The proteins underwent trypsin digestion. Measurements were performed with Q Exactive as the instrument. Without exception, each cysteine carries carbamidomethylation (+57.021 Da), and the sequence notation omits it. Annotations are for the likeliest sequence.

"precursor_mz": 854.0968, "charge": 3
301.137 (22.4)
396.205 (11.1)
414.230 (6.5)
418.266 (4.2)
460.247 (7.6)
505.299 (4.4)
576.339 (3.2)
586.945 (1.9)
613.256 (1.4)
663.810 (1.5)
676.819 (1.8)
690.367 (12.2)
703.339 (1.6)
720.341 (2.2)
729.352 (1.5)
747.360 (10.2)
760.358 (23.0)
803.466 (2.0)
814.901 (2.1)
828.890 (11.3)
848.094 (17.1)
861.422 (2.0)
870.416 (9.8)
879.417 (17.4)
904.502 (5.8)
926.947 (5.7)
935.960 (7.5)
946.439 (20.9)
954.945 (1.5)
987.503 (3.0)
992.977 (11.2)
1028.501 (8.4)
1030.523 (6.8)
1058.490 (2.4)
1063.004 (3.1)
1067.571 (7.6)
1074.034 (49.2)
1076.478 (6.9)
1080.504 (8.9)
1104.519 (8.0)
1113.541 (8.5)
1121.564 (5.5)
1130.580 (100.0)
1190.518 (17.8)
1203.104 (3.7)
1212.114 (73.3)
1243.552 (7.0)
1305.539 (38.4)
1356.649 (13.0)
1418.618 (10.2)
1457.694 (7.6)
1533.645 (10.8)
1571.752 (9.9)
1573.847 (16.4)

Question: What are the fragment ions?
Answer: 396.205 b3-H2O, 418.266 y4, 505.299 y5, 576.339 y6, 690.367 y7, 747.360 b13++, 760.358 b7, 803.466 y8, 828.890 b14++, 848.094 parent-H2O+++, 870.416 b15-H2O++, 879.417 b15++, 904.502 y9, 926.947 b16-H2O++, 935.960 b16++, 992.977 b17++, 1028.501 b18++, 1030.523 y19++, 1063.004 b19-H2O++, 1067.571 y10, 1074.034 y20++, 1113.541 b20-H2O++, 1121.564 y21-H2O++, 1130.580 y21++, 1203.104 y22-H2O++, 1212.114 y22++

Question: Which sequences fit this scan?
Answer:
* HYISSTAERDGYLYTINASTLGK | 99%
Probable co-eluting peptide: ATDIDDEWGQDGVER, 2+, precursor 853.37. Ions: 703.339 y6, 946.439 y8, 1190.518 y10, 1305.539 y11, 1418.618 y12, 1533.645 y13